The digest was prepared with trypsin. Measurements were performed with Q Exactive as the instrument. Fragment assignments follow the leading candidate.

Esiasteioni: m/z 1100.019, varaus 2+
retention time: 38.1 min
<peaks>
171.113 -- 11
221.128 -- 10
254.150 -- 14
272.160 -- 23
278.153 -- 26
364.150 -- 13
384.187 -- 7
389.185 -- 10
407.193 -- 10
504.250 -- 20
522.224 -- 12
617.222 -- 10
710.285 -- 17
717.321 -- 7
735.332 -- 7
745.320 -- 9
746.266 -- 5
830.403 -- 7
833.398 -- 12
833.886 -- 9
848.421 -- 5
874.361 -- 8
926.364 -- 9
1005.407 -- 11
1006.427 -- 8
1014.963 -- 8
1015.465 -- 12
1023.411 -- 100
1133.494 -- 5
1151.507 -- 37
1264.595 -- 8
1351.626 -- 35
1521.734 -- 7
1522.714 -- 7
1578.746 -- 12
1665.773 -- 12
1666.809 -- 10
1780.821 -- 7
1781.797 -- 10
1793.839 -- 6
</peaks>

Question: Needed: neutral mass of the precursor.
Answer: 2198.023 Da, obtained as 2 × (m/z − 1.00728).

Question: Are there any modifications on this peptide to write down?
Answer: None.

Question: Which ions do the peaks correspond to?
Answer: 278.153: y2; 407.193: y3; 522.224: y4; 710.285: y6; 926.364: y8; 1023.411: y9; 1151.507: y10; 1264.595: y11; 1351.626: y12; 1521.734: y14; 1578.746: y15; 1665.773: y16; 833.398: y16++; 1780.821: y17; 1014.963: y19++; 171.113: b2; 272.160: b3; 735.332: b8; 848.421: b9; 389.185: y3-H2O; 1005.407: y9-H2O; 1133.494: y10-H2O; 254.150: b3-H2O; 717.321: b8-H2O; 830.403: b9-H2O; 364.150: TFD internal; 617.222: PSEGMD internal; 1015.465: y19++ M+1

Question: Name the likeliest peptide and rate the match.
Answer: GLTFDSGGISIKPSEGMDEMK
Posterior probability: 99%